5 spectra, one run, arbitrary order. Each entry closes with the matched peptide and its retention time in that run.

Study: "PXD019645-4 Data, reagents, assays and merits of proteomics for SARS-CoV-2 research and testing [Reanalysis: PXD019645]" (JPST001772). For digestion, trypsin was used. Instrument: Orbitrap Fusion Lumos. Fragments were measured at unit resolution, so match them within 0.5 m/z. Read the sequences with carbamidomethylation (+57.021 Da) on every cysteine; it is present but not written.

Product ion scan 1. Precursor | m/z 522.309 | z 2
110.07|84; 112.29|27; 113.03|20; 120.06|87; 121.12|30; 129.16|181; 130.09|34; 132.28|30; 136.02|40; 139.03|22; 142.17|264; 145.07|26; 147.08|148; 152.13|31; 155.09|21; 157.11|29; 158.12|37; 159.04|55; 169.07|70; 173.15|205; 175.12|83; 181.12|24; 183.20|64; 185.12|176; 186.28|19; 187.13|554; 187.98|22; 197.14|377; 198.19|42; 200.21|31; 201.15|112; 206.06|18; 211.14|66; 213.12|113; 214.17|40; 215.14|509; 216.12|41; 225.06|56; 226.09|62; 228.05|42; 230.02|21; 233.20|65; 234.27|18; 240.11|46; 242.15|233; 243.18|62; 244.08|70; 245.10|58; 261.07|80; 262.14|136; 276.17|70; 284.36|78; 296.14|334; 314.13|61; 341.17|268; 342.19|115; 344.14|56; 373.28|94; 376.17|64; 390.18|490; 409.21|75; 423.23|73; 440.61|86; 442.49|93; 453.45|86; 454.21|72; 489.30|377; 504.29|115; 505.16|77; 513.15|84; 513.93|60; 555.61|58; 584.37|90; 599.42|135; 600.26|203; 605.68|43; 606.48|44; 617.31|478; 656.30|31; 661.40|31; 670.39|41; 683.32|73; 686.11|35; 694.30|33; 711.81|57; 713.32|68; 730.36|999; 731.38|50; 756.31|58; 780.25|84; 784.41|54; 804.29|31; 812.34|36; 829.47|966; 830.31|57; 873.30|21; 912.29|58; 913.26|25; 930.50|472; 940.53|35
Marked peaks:
- 129.16: y1-H2O
- 147.08: y1
- 187.13: a2
- 197.14: b2-H2O
- 215.14: b2
- 276.17: y2
- 296.14: b3-H2O
- 314.13: b3
- 390.18: y3
- 409.21: b4-H2O
- 489.30: y4
- 513.15: p-H2O++
- 600.26: y5-NH3
- 617.31: y5
- 730.36: y6
- 731.38: y6 isotope
- 829.47: y7
- 830.31: y7 isotope
- 930.50: y8
Ranked matches:
#1 ITVLQVNEK (confidence 0.99)
RT (min): 8.0

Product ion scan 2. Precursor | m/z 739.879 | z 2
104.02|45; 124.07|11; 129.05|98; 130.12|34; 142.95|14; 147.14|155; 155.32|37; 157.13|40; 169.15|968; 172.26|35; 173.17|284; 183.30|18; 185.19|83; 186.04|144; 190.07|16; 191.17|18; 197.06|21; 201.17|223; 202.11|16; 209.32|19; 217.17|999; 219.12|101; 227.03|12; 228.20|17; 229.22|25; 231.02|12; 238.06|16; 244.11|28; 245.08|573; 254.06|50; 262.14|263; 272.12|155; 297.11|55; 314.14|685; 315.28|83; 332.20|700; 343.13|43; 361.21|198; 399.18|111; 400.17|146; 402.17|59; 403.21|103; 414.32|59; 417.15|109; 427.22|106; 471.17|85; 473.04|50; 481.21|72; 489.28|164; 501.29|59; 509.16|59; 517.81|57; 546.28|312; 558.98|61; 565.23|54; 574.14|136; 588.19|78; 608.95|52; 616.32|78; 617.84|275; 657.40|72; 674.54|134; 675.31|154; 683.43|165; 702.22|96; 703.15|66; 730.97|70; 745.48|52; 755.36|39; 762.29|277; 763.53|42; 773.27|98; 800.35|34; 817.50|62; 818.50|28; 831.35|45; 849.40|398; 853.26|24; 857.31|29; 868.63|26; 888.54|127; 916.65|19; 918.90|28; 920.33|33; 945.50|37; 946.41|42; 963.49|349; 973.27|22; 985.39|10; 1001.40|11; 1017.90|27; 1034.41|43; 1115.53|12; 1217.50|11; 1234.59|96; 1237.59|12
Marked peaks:
- 104.02: immonium M
- 129.05: y1-H2O
- 147.14: y1
- 217.17: a2
- 244.11: y2-H2O
- 245.08: b2
- 262.14: y2
- 314.14: b3-H2O
- 332.20: b3
- 343.13: y3-H2O
- 361.21: y3
- 417.15: a4
- 427.22: b4-H2O
- 471.17: y4-H2O
- 489.28: y4
- 517.81: y10++
- 546.28: y5
- 574.14: y11++
- 617.84: y12++
- 657.40: y6-H2O
- 674.54: y13-H2O++
- 675.31: y6
- 683.43: y13++
- 730.97: p-H2O++
- 762.29: y7
- 831.35: y8-H2O
- 849.40: y8
- 945.50: y9-H2O
- 946.41: y9-NH3
- 963.49: y9
- 1034.41: y10
- 1234.59: y12
Ranked matches:
#1 LMSLANSSEGKVDK (confidence 0.99)
RT (min): 5.8

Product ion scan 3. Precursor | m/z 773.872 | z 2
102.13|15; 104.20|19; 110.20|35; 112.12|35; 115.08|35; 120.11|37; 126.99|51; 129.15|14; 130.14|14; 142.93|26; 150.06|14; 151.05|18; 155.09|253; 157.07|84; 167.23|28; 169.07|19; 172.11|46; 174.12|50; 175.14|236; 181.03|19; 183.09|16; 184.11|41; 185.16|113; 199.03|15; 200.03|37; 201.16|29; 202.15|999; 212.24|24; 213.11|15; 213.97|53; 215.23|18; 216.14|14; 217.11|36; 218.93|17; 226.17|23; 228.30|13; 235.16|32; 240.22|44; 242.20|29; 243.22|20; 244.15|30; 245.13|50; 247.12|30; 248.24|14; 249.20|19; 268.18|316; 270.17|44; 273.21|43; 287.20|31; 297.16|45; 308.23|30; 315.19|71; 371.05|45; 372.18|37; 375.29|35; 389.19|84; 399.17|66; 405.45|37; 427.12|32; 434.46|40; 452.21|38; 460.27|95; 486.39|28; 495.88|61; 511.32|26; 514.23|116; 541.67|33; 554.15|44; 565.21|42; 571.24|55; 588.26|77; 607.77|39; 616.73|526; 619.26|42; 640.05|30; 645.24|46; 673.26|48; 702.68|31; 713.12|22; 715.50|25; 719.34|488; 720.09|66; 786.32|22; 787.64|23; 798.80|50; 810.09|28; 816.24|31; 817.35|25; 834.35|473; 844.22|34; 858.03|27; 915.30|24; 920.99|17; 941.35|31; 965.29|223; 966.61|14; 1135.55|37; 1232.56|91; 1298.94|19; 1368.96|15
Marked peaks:
- 157.07: y1-H2O
- 174.12: a2
- 175.14: y1
- 184.11: b2-H2O
- 185.16: b2-NH3
- 202.15: b2
- 287.20: a3
- 297.16: b3-H2O
- 315.19: b3
- 389.19: y3
- 452.21: b5-NH3
- 460.27: y4
- 565.21: b6-NH3
- 571.24: y5-NH3
- 588.26: y5
- 616.73: y11++
- 719.34: y6
- 834.35: y7
- 941.35: b9-H2O
- 965.29: y8
- 1135.55: y10
- 1232.56: y11
Ranked matches:
#1 SNLPGLMDMQAVDR (confidence 0.99)
RT (min): 12.5

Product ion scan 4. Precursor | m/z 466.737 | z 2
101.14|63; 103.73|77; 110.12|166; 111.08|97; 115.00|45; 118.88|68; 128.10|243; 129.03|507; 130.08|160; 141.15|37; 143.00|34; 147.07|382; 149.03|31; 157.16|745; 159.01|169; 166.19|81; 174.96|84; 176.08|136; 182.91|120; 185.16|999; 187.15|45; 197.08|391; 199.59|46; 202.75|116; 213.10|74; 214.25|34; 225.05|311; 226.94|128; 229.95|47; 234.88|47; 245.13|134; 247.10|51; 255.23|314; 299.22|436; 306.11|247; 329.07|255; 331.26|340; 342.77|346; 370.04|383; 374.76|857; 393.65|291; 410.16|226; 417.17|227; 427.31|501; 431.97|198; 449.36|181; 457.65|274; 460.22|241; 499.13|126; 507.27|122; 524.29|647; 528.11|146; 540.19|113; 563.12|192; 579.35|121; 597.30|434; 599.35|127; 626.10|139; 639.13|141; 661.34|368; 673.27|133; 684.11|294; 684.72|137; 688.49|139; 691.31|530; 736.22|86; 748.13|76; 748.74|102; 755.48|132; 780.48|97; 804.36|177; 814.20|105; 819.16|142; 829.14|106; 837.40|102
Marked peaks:
- 110.12: immonium H
- 129.03: y1-H2O
- 147.07: y1
- 157.16: a2
- 185.16: b2
- 331.26: y5++
- 374.76: y6++
- 457.65: p-H2O++
- 507.27: y4-NH3
- 524.29: y4
- 540.19: b5
- 661.34: y5
Ranked matches:
#1 LASHMVM(ox)K (confidence 0.95)
#2 LASHM(ox)VMK (confidence 0.05)
Too few site-determining ions to place the modification firmly.
RT (min): 3.1

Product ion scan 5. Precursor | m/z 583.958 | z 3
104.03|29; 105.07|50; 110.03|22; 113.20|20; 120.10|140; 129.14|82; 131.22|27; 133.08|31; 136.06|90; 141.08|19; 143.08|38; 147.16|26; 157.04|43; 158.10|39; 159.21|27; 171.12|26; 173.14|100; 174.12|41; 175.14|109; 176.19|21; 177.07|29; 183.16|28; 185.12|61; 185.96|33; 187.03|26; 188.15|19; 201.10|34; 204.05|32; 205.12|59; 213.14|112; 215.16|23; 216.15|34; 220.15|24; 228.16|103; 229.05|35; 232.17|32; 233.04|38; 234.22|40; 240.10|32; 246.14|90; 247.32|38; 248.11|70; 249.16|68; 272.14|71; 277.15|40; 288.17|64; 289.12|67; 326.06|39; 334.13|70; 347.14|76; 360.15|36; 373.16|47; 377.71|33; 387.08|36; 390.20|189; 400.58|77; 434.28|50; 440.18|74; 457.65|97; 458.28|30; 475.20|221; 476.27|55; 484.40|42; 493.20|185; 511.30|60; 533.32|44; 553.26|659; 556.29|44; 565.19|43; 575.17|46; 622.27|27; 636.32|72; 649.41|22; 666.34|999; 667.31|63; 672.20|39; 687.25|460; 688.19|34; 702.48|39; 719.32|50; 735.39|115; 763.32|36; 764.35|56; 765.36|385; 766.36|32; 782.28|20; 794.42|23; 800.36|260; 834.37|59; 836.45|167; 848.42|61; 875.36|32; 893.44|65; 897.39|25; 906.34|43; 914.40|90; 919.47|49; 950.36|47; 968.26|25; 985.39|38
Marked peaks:
- 136.06: immonium Y
- 175.14: y1
- 360.15: b3
- 390.20: y3
- 457.65: b8++
- 475.20: b4
- 476.27: b4 isotope
- 493.20: b9++
- 553.26: y4
- 666.34: y5
- 667.31: y5 isotope
- 687.25: b6
- 688.19: b6 isotope
- 765.36: y6
- 766.36: y6 isotope
- 800.36: b7
- 836.45: y7
- 914.40: b8
- 985.39: b9
Ranked matches:
#1 KCADPDLNAVLYTNR (confidence 0.99)
RT (min): 8.8